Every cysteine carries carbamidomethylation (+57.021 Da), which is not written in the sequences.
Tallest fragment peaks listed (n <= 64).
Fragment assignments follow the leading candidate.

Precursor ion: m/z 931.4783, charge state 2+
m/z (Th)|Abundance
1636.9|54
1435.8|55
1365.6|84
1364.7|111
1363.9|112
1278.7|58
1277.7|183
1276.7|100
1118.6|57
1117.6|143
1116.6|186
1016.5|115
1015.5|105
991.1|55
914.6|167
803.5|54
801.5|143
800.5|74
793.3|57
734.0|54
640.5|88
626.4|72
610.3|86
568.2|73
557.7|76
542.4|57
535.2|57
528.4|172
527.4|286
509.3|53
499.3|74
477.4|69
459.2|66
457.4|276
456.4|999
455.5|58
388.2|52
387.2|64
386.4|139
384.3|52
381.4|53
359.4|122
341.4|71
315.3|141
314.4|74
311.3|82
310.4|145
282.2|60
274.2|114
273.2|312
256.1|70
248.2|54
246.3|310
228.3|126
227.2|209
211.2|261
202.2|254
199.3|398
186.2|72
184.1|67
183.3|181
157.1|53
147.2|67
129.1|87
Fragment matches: [(129.1, "y1-H2O"), (147.2, "y1"), (199.3, "a2"), (227.2, "b2"), (246.3, "y2"), (314.4, "b3"), (341.4, "y3-H2O"), (359.4, "y3"), (456.4, "y4"), (457.4, "y4 isotope"), (499.3, "b5"), (509.3, "y5-H2O"), (527.4, "y5"), (640.5, "y6"), (800.5, "y7"), (914.6, "y8"), (1015.5, "y9"), (1116.6, "y10"), (1117.6, "y10 isotope"), (1276.7, "y11"), (1363.9, "y12")]
Proposed sequence: ILSNASCTTNCLAPIVK (99%)
Formula: C78H136N22O26S2; Theoretical neutral mass: 1860.9438 Da; Error: -0.9 ppm; Explained intensity: 49%; Backbone bonds with an ion: 14 of 16; Specificity: one end was not made by the enzyme; Order not fixed by the main ion series: N4-A5

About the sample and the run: Digestion enzyme: trypsin. Instrument: Orbitrap Fusion; fragmentation: HCD. Expect fragment mass errors of up to 0.5 m/z.